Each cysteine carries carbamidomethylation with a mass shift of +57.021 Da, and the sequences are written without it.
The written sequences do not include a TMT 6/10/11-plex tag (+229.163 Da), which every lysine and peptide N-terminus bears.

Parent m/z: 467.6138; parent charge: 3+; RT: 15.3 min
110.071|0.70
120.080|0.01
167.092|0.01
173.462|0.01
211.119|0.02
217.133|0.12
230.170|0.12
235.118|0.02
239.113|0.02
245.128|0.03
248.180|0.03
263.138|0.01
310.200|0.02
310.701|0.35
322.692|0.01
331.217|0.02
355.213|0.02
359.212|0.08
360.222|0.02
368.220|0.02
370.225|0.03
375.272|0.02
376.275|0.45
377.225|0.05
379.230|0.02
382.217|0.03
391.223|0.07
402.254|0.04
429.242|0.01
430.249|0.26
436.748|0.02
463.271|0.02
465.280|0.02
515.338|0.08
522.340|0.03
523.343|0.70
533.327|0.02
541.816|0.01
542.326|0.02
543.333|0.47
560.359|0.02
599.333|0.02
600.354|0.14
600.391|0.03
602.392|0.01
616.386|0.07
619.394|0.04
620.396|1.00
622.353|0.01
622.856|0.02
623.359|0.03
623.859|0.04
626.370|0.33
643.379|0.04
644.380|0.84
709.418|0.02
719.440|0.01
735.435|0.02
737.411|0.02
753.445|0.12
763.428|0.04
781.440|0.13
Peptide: EAITHPFK, very high, 99%
Elemental formula: C60[13C]8H107N13[15N]2O16
Error: -2.4 ppm
Explained intensity: 88%
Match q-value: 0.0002
Source protein: Integral membrane protein (CTHT_0071310, G0SFL8)
Protein positions: 45-52
Precursor neutral mass: 1399.820 Da
Annotated peaks:
110.071,immonium H
120.080,immonium F
211.119,int. TH-CO
217.133,int. PF-CO
230.170,cleaved tag
235.118,int. HP
239.113,int. TH
245.128,int. PF
310.701,y3(2+)
331.217,a1
359.212,b1
376.275,y1
379.230,y4(2+)
382.217,b5-H2O(2+)
391.223,b5(2+)
402.254,a2
430.249,b2
515.338,a3
523.343,y2
543.333,b3
616.386,a4
620.396,y3
626.370,b4-H2O
644.380,b4
753.445,a5
763.428,b5-H2O
781.440,b5

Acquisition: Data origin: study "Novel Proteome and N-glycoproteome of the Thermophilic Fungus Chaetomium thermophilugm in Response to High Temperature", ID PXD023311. Sample: Thermochaetoides thermophila. Sample conditions: strain: CGMCC 3.17990; material: mycelium; medium: CCM medium; time: 3 days growth; temperature: 30, 50 and 55 °C mixed in one TMT set; fraction: 10. Enzymatic digestion was performed using trypsin. Which instrument and fragmentation? Q Exactive Plus and HCD.